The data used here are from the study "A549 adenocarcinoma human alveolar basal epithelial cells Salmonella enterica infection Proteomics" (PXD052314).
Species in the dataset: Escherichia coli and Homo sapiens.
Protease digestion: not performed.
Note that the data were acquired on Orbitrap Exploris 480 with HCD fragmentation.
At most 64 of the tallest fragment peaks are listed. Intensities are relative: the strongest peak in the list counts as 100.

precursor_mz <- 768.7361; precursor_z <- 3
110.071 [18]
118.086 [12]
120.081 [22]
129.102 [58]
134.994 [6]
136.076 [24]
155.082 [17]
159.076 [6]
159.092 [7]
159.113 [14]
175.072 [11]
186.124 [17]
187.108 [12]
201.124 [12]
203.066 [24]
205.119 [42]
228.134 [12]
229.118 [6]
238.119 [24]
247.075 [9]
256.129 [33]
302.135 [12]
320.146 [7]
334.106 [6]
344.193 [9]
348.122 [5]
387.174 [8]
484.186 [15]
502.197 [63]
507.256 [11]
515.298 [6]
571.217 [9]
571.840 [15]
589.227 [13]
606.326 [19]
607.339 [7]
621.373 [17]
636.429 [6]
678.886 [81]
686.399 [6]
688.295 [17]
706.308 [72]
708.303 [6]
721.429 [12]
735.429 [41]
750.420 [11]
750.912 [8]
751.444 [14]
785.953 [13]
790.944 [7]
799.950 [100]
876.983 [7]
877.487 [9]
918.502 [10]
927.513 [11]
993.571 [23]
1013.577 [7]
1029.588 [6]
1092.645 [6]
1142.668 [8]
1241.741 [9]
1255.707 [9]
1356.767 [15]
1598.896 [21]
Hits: {"TGGKYVPRAVLVDLEPGTMDSV": 0.99}
Precursor error: +1.4 ppm | Intensity explained: 74% | Backbone bonds with an ion: 15 of 21 | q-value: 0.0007 | Observed mass: 2303.186 Da | Order not shown by the fragments: T1-G2, G3-K4, P7-V10, P16-G17
Fragment assignments:
y1 118.09
Y immonium 136.08
internal PG 155.08
b2 159.08
internal DS-CO 175.07
internal GK 186.12
y2-H2O 187.11
internal DL-CO 201.12
internal DS 203.07
y2 205.12
internal DL 229.12
internal PGT-H2O 238.12
internal MD 247.08
internal PGT 256.13
y3-H2O 302.14
y3 320.15
internal MDS 334.11
b4 344.19
internal TMD 348.12
internal PGTMD 502.20
b5 507.26
b10(2+) 515.30
b11(2+) 571.84
internal PGTMDS 589.23
b6 606.33
b12(2+) 621.37
b13(2+) 678.89
y7-H2O 688.30
y7 706.31
b14(2+) 735.43
b15-H2O(2+) 790.94
b15(2+) 799.95
b17(2+) 876.98
b17(2+) iso1 877.49
b18-H2O(2+) 918.50
b18(2+) 927.51
b10 1029.59
b11 1142.67
b12 1241.74
b13 1356.77
b15 1598.90